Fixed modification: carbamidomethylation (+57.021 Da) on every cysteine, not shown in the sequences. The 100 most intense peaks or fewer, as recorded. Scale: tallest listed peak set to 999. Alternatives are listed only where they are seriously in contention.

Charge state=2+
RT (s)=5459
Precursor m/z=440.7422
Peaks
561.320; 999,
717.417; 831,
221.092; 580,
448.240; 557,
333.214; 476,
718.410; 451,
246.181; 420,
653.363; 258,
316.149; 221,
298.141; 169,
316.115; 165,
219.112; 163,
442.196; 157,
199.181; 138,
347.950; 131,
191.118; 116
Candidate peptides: {"YGVLDSVK": "secure, 99%"}
Molecular formula: C40H65N9O13
Calculated monoisotopic mass: 879.4702 Da
Share of listed intensity explained: 73%
Bond coverage: 6 of 7
Measured neutral mass: 879.470 Da
Marked peaks: 221.092 (b2); 246.181 (y2); 298.141 (internal-LDS-H2O); 316.149 (internal-LDS); 333.214 (y3); 448.240 (y4); 561.320 (y5); 717.417 (y7)

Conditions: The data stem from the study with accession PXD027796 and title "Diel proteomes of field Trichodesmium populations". Protein cleavage by trypsin. Instrument = Q Exactive HF.